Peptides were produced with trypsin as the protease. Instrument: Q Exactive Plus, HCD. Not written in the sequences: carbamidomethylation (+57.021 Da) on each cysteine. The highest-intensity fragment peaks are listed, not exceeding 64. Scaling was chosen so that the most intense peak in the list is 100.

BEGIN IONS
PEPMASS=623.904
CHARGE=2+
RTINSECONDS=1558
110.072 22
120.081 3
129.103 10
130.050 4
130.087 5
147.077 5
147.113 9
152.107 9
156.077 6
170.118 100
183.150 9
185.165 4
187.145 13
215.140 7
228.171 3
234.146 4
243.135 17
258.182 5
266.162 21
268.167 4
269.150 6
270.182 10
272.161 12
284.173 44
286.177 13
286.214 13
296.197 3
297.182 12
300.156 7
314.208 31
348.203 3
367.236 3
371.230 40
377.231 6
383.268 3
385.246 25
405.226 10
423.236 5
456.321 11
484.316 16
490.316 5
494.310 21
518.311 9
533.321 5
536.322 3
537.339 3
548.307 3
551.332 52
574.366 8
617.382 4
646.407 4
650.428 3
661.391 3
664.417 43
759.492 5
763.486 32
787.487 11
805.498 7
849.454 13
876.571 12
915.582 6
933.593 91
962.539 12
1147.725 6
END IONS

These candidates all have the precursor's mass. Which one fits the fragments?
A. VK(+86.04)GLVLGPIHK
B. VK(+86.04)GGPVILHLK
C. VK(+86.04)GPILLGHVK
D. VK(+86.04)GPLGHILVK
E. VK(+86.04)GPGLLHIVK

A, sequence VK(+86.04)GLVLGPIHK.

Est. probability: 90%
Peaks accounted for:
- immonium H, 110.072
- y1-H2O+, 129.103
- y1-NH3+, 130.087
- y1+, 147.113
- y2-H2O+, 266.162
- internal LGP, 268.167
- internal GLV, 270.182
- internal K(+86.04)G, 272.161
- y2+, 284.173
- a2+, 286.214
- b2-H2O+, 296.197
- b2-NH3+, 297.182
- b2+, 314.208
- internal PIH, 348.203
- internal VLGP, 367.236
- b3+, 371.230
- internal GLVL, 383.268
- internal K(+86.04)GL, 385.246
- internal GPIH, 405.226
- a4+, 456.321
- b4+, 484.316
- y4+, 494.310
- y5+, 551.332
- y10++, 574.366
- y6+, 664.417
- y7+, 763.486
- y8+, 876.571
- y9+, 933.593
- y10+, 1147.725